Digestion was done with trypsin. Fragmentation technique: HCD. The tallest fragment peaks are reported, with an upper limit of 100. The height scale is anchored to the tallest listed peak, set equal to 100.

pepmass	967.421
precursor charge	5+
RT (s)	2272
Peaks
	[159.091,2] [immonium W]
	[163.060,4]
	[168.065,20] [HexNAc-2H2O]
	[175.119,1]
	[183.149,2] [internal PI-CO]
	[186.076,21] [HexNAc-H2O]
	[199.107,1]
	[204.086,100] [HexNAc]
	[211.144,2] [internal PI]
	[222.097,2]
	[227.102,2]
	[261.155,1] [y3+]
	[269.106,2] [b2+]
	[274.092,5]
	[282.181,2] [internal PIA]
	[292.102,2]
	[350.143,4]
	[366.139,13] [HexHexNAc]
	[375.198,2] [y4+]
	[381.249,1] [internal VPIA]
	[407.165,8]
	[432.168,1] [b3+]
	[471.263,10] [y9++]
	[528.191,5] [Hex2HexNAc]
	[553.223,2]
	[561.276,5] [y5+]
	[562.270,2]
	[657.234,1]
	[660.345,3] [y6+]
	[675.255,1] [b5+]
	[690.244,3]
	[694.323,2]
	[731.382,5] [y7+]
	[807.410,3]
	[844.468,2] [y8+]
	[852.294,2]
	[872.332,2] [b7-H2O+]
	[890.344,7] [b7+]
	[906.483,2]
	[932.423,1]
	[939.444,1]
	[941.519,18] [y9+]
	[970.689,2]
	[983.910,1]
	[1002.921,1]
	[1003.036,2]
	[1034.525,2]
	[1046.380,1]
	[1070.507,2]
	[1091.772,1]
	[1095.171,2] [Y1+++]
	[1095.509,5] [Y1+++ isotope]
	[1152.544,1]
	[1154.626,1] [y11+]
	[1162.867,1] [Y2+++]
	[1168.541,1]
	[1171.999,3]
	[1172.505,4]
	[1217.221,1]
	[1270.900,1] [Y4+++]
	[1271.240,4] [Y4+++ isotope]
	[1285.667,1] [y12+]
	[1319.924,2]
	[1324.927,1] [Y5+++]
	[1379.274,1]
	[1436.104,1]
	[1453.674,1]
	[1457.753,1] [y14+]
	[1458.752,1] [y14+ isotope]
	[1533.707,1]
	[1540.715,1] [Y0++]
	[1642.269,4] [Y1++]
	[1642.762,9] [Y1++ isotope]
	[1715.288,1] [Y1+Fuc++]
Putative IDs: {"MHYDQSQPPYYNVTAMNVPIAVWNGGK with an N-glycan of about 1753 Da, composition not settled": "probable"}
Observed mass: 4832.069 Da